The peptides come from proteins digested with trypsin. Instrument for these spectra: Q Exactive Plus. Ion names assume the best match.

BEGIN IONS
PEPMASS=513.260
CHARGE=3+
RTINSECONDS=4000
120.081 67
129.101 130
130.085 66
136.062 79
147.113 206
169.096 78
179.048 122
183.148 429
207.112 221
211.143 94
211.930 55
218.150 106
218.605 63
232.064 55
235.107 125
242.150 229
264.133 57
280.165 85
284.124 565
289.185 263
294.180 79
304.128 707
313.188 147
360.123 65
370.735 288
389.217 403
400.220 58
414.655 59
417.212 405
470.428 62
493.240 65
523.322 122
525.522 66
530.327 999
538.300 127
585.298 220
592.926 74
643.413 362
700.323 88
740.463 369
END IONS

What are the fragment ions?
120.081: imm F; 129.101: y1-18; 130.085: y1-17; 147.113: y1; 169.096: internal PA; 183.148: internal LP-28; 207.112: a2; 211.143: internal LP; 218.150: y2; 235.107: b2; 242.150: internal LQ; 284.124: internal PAD; 289.185: y3; 304.128: b3-98; 313.188: internal LQA; 370.735: y7(2+); 400.220: y4-17; 417.212: b4-98; 523.322: internal PILQA; 530.327: y5; 585.298: b6-98; 643.413: y6; 700.323: b7-98; 740.463: y7

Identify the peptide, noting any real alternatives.
SFS(ph)LPADPILQAAK [0.95]

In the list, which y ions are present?
y1, y2, y3, y5, y6 and y7.

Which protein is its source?
Protein phosphatase 1 regulatory subunit 3G (PPP1R3G, B7ZBB8), residues 84 to 97.